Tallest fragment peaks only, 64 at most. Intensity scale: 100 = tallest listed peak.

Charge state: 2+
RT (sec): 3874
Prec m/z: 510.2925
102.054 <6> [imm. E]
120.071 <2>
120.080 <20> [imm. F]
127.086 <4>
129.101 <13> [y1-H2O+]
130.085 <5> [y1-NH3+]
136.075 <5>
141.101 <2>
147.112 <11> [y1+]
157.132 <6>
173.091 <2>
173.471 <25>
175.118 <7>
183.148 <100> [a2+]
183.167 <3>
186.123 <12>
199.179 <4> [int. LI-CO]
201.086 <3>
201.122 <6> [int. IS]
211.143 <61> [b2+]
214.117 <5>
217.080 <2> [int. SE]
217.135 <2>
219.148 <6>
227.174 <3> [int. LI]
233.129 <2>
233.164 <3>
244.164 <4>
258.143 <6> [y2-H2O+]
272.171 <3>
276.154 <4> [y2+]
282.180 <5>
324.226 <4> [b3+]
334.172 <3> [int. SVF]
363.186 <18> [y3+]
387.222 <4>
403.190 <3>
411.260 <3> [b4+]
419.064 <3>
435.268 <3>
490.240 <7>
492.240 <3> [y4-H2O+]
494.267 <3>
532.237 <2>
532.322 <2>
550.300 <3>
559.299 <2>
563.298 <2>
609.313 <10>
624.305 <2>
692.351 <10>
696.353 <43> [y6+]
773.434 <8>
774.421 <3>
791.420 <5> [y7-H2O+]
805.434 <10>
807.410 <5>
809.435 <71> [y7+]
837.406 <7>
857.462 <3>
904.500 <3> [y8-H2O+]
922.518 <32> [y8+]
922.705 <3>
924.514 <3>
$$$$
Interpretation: PLISVFSEK
Confidence: almost certain, 99%
Formula: C48H78N10O14
Monoisotopic mass: 1018.5699 Da
Precursor error: +0.5 ppm
Intensity explained: 68%
Bonds covered: 7 of 8
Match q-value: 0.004
Precursor neutral mass: 1018.570 Da

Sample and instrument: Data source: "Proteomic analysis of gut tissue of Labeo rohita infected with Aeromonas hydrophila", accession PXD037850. Sample origin: Labeo rohita. SDS lysis, FASP trypsin digestion, C18 tip cleanup; 1 ug peptides on Easy-nLC 1200 with Orbitrap Fusion, 120 min gradient, DDA, label-free quantification. The sample: material: intestine tissue; treatment: vehicle (PBS injection); time: 48 hours post infection. The peptides come from proteins digested with trypsin. Measured on Orbitrap Fusion (HCD).